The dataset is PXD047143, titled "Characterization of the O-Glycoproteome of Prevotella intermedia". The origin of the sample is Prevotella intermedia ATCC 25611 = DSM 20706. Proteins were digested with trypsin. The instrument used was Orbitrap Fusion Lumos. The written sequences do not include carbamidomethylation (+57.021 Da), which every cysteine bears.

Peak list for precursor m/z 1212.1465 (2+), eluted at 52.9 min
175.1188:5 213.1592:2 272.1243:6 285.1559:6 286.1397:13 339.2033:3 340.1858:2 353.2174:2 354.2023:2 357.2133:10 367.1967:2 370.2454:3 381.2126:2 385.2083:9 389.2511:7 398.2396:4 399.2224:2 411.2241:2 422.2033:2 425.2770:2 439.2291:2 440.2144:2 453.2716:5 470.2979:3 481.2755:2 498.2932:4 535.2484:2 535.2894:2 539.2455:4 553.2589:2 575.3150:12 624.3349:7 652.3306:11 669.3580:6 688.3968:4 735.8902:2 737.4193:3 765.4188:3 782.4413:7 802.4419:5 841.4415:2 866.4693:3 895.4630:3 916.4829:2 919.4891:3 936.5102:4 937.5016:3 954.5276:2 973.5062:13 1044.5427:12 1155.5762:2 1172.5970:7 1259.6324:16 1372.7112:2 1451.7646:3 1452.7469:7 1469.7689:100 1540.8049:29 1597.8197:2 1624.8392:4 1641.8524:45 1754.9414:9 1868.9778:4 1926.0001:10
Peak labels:
175.12: y1
213.16: int(VL)
272.12: int(GDV)
285.16: int(LGN)
286.14: b3
357.21: a4
367.20: b4-H2O
385.21: b4
389.25: y3
398.24: int(LGNI)
470.30: a5
498.29: b5
575.32: y5
652.33: b7-NH3
669.36: b7
688.40: y6
765.42: b8-NH3
782.44: b8
802.44: y7
866.47: b9-NH3
916.48: y8
936.51: b10-H2O
937.50: b10-NH3
954.53: b10
973.51: y9
1044.54: y10
1155.58: y11-NH3
1172.60: y11
1259.63: y12
1372.71: y13
1451.76: y14-H2O
1452.75: y14-NH3
1469.77: y14
1540.80: y15
1624.84: y16-NH3
1641.85: y16
1754.94: y17
1868.98: y18
1926.00: y19
Shortlist:
* LGDVLGNITAPLSQAGNNIGETIR - 0.99
Elemental formula: C103H175N31O36; Precursor error: -1.3 ppm; Observed mass: 2422.278 Da; Residues whose order the peaks leave open: L1-D3, G20-E21, T22-I23